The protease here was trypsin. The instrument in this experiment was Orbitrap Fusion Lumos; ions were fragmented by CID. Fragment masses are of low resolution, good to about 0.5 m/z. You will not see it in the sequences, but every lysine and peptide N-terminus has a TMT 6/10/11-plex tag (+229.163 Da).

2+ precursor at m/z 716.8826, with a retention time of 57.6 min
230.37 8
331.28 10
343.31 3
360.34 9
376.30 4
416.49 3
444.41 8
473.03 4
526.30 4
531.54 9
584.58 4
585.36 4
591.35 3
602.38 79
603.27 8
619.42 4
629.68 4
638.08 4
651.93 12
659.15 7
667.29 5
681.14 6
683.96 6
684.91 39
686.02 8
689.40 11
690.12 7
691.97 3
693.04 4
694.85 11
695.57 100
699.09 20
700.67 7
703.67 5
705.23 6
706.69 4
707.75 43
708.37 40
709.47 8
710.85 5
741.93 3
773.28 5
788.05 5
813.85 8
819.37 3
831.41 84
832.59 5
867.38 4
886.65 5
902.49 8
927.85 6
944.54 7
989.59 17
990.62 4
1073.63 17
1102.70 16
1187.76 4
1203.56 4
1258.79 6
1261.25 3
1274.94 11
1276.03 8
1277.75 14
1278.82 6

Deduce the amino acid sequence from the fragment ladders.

The precursor at m/z 716.8826 with charge 2+ has a neutral mass of 1431.751 Da.

y ladder as read from the C-terminus, with water plus a proton (19.018) as the base:
y(n) 360.34: +341.32 = a gap, not read here
y(n) 831.41: +471.07 = possibly K(+229.16) + N (order not shown)
y(n) 902.49: +71.08 = A
y(n) 989.59: +87.10 = S
y(n) 1102.70: +113.11 = L/I
Intact peptide (MH+) less the final y ion: 330.06 = T with the terminal +229.16

b series read N-terminus first; origin at a proton (1.007):
b1 331.28: +330.27 = T with the terminal +229.16
b2 444.41: +113.13 = L/I
b3 531.54: +87.13 = S
b(n) 944.54: +413.00 = a gap, not read here
b(n) 1073.63: +129.09 = E
b(n) 1187.76: +114.13 = N
b(n) 1258.79: +71.03 = A
Mass difference, last b ion to MH+ minus H2O: 155.96 = R

Given the precursor mass, the b ion at 944.54 and the y ion at 831.41 break bonds that are 342.18 apart: possibly R + W (order not shown)

So far the sequence reads TLSA[342.18 Da]ENAR, with masses in place of the unread parts. Any L could be I.

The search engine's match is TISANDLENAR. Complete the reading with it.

NDL accounts for the 342.18 gap (calc. 342.154).
Peptide mass: 1431.752 Da (calculated).

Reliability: 0.99
Ion assignments: 831.41 -> y7, 602.38 -> y5 or b4, 707.75 -> precursor-H2O^2+, 989.59 -> y9, 1073.63 -> b8, 1102.70 -> y10, 331.28 -> b1, 360.34 -> y3, 531.54 -> b3, 444.41 -> b2, 902.49 -> y8, 944.54 -> b7, 1258.79 -> b10, 832.59 -> y7 isotope, 1187.76 -> b9, 990.62 -> y9 isotope, 343.31 -> y3-NH3